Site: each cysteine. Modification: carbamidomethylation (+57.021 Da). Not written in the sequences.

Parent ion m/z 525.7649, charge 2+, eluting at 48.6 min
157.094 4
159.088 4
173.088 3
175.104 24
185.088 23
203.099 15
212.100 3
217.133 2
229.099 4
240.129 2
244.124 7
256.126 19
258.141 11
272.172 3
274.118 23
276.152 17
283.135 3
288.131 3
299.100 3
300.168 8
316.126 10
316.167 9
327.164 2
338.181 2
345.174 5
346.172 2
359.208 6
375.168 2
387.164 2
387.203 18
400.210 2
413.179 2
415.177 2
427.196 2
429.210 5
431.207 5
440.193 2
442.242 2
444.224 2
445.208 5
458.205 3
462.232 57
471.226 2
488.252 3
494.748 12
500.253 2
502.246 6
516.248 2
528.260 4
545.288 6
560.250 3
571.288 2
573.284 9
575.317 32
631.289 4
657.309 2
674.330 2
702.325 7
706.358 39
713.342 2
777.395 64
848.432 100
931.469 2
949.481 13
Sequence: TTAAMLWEK (0.99)
Theoretical neutral mass: 1049.5216 Da
Precursor mass error: -6.0 ppm
Bond coverage: 7 of 8
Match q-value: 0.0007
Protein: Head-tail connector protein (gp30, A9J7B4)
Protein positions: 3-11
Species: Pseudomonas phage
Stretches of unproven order: E8-K9
Assignments:
y2	276.152
y3	462.232
y4	575.317
y5	706.358
y6	777.395
y7	848.432
y8	949.481
b2	203.099
b4	345.174
y2-H2O	258.141
y3-H2O	444.224
y3-NH3	445.208
y8-H2O	931.469
b3-H2O	256.126
b4-H2O	327.164
b5-H2O	458.205
b6-H2O	571.288
int WE-CO	288.131
int LW	300.168
int WE	316.126
int AML	316.167
int TAAM	375.168
int AAML	387.203
int LWE	429.210
int MLW	431.207
int AMLW	502.246
int MLWE	560.250

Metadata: Species of origin: Pseudomonas phage LUZ19. The enzyme used for digestion was trypsin. The measurements were made on impact II.